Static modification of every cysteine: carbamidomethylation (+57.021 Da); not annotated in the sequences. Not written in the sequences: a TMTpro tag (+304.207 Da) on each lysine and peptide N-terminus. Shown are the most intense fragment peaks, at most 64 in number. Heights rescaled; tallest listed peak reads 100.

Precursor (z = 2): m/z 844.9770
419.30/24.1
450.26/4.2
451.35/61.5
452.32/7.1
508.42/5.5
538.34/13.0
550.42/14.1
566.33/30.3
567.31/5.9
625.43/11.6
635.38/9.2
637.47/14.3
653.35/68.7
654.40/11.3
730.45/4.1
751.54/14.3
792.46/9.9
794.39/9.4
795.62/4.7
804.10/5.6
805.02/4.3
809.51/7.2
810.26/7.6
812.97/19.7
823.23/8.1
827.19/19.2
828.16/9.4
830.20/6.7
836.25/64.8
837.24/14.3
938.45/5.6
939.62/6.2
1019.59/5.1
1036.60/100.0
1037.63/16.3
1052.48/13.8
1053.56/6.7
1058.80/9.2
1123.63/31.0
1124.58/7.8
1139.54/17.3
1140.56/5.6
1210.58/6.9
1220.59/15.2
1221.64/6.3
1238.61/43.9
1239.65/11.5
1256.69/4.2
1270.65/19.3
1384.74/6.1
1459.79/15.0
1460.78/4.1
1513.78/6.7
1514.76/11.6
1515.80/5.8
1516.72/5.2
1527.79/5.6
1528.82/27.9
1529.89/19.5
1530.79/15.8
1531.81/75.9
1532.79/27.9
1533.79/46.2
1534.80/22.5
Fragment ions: b1 at 419.30, y1 at 451.35, y1 isotope at 452.32, a2 at 538.34, y2 at 550.42, b2 at 566.33, b2 isotope at 567.31, a3 at 625.43, b3-H2O at 635.38, y3 at 637.47, b3 at 653.35, b3 isotope at 654.40, y4 at 751.54, a5 at 809.51, prec-H2O++ at 836.25, b6 at 938.45, y6 at 939.62, y7-NH3 at 1019.59, y7 at 1036.60, y7 isotope at 1037.63, b7 at 1052.48, b7 isotope at 1053.56, y8 at 1123.63, y8 isotope at 1124.58, b8 at 1139.54, b8 isotope at 1140.56, a9 at 1210.58, b9-H2O at 1220.59, b9 at 1238.61, b9 isotope at 1239.65, y9 at 1270.65
What it could be:
#1 NFSPSTNSVK [high]
Modifications: only the fixed ones
Molecular formula: C62[13C]14H123N15[15N]4O23
Monoisotopic mass: 1687.9390 Da
Intensity explained: 60%
Cleavages seen: 8 of 9
Protein's organism: Homo sapiens

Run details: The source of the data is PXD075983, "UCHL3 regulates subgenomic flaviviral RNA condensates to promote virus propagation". Source species: Homo sapiens. Sample conditions: strain: HEK293; material: streptavidin pulldown of cell lysate; extract: biotinylated proteins (BASU proximity labelling, streptavidin enrichment); mixed conditions: ZIKV sfRNA-BoxB or control RNA motif, Zika virus or mock infection. Proteins were digested with trypsin. Fragmentation was carried out by CID, with Q Exactive HF as the instrument. MS2 resolution: low (0.5 m/z tolerance).